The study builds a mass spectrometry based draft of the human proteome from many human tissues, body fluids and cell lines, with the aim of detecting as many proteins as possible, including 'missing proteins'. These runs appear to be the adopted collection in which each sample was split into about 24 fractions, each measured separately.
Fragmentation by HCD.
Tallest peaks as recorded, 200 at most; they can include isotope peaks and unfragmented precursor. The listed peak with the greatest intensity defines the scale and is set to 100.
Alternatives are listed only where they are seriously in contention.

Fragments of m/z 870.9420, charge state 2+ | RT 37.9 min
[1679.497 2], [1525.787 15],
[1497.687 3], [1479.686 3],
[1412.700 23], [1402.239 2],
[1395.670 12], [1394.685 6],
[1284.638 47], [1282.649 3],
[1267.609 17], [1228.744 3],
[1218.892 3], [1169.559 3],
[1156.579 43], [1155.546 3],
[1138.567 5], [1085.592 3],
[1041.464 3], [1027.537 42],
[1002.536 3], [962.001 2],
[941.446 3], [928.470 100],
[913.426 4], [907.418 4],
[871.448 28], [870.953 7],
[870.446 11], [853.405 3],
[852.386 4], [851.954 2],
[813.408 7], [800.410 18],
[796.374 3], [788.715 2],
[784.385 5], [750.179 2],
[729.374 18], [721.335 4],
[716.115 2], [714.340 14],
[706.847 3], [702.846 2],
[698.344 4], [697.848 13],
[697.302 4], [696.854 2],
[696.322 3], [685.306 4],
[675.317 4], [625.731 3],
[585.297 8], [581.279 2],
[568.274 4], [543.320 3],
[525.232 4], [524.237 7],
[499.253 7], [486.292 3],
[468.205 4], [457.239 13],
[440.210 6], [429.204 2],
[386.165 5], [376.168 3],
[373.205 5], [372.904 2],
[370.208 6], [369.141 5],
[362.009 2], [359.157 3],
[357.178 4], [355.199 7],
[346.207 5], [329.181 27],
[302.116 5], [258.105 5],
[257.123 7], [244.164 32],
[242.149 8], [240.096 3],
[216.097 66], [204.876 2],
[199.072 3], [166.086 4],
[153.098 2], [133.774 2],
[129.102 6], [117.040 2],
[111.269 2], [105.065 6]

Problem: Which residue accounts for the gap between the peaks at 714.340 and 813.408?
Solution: The gap amounts to 99.068; the matching residue is valine (V) at residue mass 99.068.

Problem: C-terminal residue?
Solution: K, that is, lysine.

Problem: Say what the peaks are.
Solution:
244.16: y2
373.21: y3
486.29: y4
729.37: y7
800.41: y8
928.47: y10
1027.54: y11
1156.58: y12
1284.64: y13
1412.70: y14
706.85: y14^2
1525.79: y15
216.10: b2
329.18: b3
457.24: b4
585.30: b5
714.34: b6
813.41: b7
129.10: y1-H2O
355.20: y3-H2O
1138.57: y12-H2O
1267.61: y13-NH3
1394.69: y14-H2O
1395.67: y14-NH3
697.85: y14-H2O^2
199.07: b2-NH3
440.21: b4-NH3
568.27: b5-NH3
696.32: b6-H2O
796.37: b7-NH3
853.41: b8-NH3
242.15: internal QL
257.12: internal QQ
357.18: internal QEV
370.21: internal QLQ
386.17: internal QQE
499.25: internal LQQE
698.34: y14-H2O^2 iso1

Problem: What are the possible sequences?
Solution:
- SQLQQEVGAAGGELEPK: 99%